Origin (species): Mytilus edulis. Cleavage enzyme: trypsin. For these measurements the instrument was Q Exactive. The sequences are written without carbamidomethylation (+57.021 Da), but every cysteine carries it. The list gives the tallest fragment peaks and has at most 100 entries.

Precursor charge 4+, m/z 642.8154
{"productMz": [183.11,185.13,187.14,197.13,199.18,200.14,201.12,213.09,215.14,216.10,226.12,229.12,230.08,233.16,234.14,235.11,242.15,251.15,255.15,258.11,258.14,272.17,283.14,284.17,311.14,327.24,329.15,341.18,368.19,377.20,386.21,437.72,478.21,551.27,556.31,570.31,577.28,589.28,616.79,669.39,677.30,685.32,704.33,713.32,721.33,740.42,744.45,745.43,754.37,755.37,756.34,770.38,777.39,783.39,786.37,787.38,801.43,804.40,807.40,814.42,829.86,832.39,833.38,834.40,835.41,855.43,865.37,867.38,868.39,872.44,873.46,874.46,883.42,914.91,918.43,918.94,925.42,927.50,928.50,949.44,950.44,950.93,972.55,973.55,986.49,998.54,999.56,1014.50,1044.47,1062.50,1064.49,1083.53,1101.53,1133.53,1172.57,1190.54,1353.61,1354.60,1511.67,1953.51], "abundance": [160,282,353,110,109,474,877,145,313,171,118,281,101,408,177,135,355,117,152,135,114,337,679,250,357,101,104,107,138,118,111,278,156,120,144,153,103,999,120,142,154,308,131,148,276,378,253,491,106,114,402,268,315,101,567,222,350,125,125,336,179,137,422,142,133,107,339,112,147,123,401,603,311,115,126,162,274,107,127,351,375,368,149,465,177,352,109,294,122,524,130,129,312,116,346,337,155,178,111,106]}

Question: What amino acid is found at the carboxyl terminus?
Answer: K, that is, lysine.

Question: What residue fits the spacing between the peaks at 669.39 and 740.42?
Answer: It works out to 71.03, which fits alanine (A) (residue mass 71.04).

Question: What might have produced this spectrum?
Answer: LAGLSGAVAVAM[+15.9949]SAYGAHGFKDDESK, 99%

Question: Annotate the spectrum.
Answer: y2 234.14; y4 478.21; y6 721.33; y7 868.39; y8 925.42; y10 1133.53; y11 1190.54; y12 1353.61; y12++ 677.30; y14 1511.67; y14++ 756.34; y15++ 829.86; y16++ 865.37; y17++ 914.91; y18++ 950.44; b2 185.13; b3 242.15; b7 570.31; b8 669.39; b9 740.42; y9-H2O 1044.47; y16-CH4SO++ 833.38; y18-CH4SO++ 918.43; internal SGA 216.10; internal GLS 258.14; y18-CH4SO++ isotope 918.94; y12 isotope 1354.60

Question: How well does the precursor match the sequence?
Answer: The theoretical value, m/z 642.8154, yields a relative error of 0.0 ppm.

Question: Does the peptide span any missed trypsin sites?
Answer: The peptide has 1, after K21.